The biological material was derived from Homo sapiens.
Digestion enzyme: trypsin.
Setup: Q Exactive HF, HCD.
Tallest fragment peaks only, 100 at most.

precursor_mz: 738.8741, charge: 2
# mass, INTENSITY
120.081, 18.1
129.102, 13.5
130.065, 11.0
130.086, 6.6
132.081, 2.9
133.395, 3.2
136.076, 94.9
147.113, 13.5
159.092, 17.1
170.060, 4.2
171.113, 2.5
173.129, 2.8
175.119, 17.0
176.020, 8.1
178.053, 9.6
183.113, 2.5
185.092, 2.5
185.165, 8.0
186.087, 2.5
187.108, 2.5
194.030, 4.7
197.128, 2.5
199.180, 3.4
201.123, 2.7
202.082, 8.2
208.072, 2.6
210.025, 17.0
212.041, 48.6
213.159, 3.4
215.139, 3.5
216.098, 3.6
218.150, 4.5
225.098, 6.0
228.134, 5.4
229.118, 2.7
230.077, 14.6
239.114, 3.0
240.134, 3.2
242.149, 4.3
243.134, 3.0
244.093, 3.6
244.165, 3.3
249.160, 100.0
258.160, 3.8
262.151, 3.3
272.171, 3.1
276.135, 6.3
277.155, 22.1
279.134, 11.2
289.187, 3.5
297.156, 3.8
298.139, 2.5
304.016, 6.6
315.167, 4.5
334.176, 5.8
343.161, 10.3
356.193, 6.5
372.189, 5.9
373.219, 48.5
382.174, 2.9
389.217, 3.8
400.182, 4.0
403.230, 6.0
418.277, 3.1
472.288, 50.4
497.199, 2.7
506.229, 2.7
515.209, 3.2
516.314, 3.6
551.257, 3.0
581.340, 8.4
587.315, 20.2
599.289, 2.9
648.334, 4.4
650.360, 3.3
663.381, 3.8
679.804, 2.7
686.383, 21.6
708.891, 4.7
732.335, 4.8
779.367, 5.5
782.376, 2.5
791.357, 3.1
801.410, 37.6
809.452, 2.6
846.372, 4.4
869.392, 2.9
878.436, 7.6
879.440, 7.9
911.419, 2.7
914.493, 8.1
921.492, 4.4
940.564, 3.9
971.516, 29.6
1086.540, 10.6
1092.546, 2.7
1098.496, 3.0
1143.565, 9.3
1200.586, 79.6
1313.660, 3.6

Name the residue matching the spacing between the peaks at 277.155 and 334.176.
Observed difference: 57.021. Matching residue: glycine (G). Residue mass: 57.021.

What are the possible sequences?
YLGGDGLDVDVPTR (0.99)

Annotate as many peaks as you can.
136.076,imm(Y)
171.113,internal LG
175.119,y1
197.128,internal VP
201.123,internal LD-CO
228.134,internal LGG
229.118,internal LD
230.077,internal GGD
249.160,a2
277.155,b2
334.176,b3
343.161,internal LGGD
356.193,y3-NH3
373.219,y3
472.288,y4
506.229,b5
587.315,y5
648.334,y13-H2O²⁺
686.383,y6
791.357,b8
801.410,y7
914.493,y8
971.516,y9
1086.540,y10
1143.565,y11
1200.586,y12
1313.660,y13

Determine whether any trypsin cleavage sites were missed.
No missed cleavages.

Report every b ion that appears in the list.
b2, b3, b5 and b8.

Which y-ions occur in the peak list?
y1, y3, y4, y5, y6, y7, y8, y9, y10, y11, y12 and y13.